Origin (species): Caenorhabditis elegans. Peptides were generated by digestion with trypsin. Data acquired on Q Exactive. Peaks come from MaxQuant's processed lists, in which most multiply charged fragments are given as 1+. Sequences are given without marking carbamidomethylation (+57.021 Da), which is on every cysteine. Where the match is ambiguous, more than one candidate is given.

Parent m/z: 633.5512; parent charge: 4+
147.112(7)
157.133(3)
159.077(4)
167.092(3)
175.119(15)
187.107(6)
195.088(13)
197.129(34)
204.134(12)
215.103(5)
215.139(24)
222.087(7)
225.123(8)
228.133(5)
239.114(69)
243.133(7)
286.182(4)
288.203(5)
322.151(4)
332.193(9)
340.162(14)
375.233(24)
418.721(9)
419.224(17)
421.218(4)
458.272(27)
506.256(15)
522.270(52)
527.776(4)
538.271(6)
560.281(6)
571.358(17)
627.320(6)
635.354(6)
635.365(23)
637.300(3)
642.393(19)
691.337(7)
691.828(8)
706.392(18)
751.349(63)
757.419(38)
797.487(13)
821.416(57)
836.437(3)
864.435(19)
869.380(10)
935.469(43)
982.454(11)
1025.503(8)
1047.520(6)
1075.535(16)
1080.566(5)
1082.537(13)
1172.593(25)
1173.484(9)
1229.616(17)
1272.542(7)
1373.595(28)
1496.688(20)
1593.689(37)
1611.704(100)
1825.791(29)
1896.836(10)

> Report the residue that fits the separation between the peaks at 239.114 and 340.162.
Observed 101.048, residue mass 101.048, matched to threonine (T).

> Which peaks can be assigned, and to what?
[(175.12, "y1 +R"), (288.20, "y2 +L"), (375.23, "y3 +S"), (522.27, "y4 +M[Oxidation]"), (635.35, "y5 +L"), (706.39, "y6 +A"), (821.42, "y7 +D"), (239.11, "b2 +TH"), (340.16, "b3 +T"), (560.28, "b12++"), (1496.69, "b15 +FDN[Deamidated]"), (1611.70, "b16 +D"), (1825.79, "b18 +VD"), (1896.84, "b19 +A"), (458.27, "y4-CH4SO"), (571.36, "y5-CH4SO"), (642.39, "y6-CH4SO"), (757.42, "y7-CH4SO"), (322.15, "b3-H2O"), (421.22, "b4-H2O"), (418.72, "b9-H2O++"), (1593.69, "b16-H2O"), (167.09, "internal-HG-CO"), (187.11, "internal-DV-CO"), (195.09, "internal-HG"), (215.10, "internal-DV"), (228.13, "internal-GVA")]

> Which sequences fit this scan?
#1 THTVTSGVAHGAFDN[Deamidated]DVDALM[Oxidation]SLR (strong, 90%)

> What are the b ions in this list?
b2, b3, b12, b15, b16, b18 and b19.

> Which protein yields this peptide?
Propionyl-CoA carboxylase beta chain, mitochondrial (pccb-1, Q20676), residues 245 to 268.

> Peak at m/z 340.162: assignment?
mz=340.162; ion=b3; description=the first 3 residues (THT), charge 1+

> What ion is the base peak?
The identity of the m/z 1611.704 peak is b16: the first 16 residues (THTVTSGVAHGAFDND), charge 1+.